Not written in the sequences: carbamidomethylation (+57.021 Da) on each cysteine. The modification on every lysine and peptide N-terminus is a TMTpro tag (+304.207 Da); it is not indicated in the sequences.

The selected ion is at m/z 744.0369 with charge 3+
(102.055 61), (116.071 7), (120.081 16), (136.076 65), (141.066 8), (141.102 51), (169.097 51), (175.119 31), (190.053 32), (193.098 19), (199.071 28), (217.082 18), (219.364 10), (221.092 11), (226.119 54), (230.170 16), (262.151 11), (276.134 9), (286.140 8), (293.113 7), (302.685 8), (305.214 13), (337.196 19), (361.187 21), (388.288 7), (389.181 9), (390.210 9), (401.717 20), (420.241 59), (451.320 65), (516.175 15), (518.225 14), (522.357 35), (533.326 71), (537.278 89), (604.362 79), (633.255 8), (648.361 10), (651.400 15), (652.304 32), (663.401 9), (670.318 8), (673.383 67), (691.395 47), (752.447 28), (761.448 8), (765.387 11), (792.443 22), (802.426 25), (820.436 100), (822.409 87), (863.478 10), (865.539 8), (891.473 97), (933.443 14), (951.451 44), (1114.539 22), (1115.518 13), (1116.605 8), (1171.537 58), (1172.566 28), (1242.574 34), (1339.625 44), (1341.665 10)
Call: DIASEAPAGYEGLDFQSR - 99%
Monoisotopic mass: 2229.0874 Da
Mass error: +0.6 ppm
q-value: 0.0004
Measured neutral mass: 2229.089 Da
Annotation:
mz,ion
175.119,y1 +R
262.151,y2 +S
390.210,y3 +Q
537.278,y4 +F
652.304,y5 +D
765.387,y6 +L
822.409,y7 +G
951.451,y8 +E
1171.537,y10 +GY
1242.574,y11 +A
1339.625,y12 +P
670.318,y12++
420.241,b1 +D
533.326,b2 +I
604.362,b3 +A
691.395,b4 +S
820.436,b5 +E
891.473,b6 +A
933.443,y8-H2O
673.383,b4-H2O
802.426,b5-H2O
663.401,a4
792.443,a5
863.478,a6
141.102,AP-CO internal
169.097,AP internal
193.098,GY-CO internal
199.071,SE-H2O internal
217.082,SE internal
221.092,GY internal
226.119,PAG internal
276.134,FQ internal
286.140,GLD internal
293.113,YE internal
389.181,PAGY internal
518.225,PAGYE internal
102.055,imm. E
120.081,imm. F
136.076,imm. Y
305.214,whole tag

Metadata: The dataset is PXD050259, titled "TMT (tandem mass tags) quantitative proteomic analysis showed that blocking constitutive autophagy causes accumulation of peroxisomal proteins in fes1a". The sample was sourced from Arabidopsis thaliana. Sample details: material: seedlings; medium: MS solid medium. Cleaved with trypsin. How were the spectra acquired? On Q Exactive HF, using HCD.